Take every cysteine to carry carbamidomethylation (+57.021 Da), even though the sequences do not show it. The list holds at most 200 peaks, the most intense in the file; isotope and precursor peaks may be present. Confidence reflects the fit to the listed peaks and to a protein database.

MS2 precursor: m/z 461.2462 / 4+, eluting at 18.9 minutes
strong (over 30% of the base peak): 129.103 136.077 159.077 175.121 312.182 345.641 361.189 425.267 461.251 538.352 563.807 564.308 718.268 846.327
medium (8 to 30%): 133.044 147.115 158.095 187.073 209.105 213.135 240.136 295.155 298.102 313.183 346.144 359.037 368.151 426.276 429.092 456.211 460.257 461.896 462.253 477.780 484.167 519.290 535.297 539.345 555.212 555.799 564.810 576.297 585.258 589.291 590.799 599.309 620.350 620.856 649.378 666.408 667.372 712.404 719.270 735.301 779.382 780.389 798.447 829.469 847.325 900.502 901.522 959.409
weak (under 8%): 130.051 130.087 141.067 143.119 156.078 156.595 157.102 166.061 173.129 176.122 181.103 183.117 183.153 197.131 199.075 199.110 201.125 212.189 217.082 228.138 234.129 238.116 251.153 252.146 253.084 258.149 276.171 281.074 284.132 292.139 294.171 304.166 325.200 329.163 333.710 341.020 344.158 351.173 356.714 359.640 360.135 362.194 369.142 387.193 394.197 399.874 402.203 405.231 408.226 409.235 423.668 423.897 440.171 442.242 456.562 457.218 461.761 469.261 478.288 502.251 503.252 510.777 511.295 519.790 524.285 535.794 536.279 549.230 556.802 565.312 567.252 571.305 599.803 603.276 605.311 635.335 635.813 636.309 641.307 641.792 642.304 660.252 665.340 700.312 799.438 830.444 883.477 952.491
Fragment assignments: 175.121 y1 | 304.166 y2 | 361.189 y3 | 798.447 y7 | 477.780 y8^2+ | 535.297 y9^2+ | 563.807 y10^2+ | 620.350 y11^2+ | 258.149 b2 | 387.193 b3 | 603.276 b5 | 158.095 y1-NH3 | 344.158 y3-NH3 | 442.242 y4-H2O | 469.261 y8-NH3^2+ | 240.136 b2-H2O | 456.211 b4-H2O | 585.258 b5-H2O | 329.163 internal GDR | 176.122 y1 isotope | 362.194 y3 isotope | 457.218 b4-H2O isotope | 564.308 y10^2+ isotope | 564.810 y10^2+ 2nd isotope | 565.312 y10^2+ 3rd isotope | 620.856 y11^2+ isotope
Leading candidate: EKESELGDRPLQVGER, 99%
Modifications: none
Error: +15.1 ppm
Intensity explained: 25%
Protein: Structural maintenance of chromosomes flexible hinge domain-containing protein 1 (SMCHD1, A6NHR9)
Protein positions: 35-50
Taxon: Homo sapiens
Residues whose order the peaks leave open: E1-K2, S4-E5, P10-V13

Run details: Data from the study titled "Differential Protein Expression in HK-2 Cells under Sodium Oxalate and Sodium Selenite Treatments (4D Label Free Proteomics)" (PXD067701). Material from Homo sapiens was analysed. Urea lysis, FASP trypsin digestion; nanoLC (EASY nLC 1200, 30 cm C18, 150 min gradient) on Q Exactive HF-X, data-dependent acquisition, HCD top 60. The sample: strain: HK-2; material: cells. Proteolysis: trypsin. Peptide fragmentation: HCD.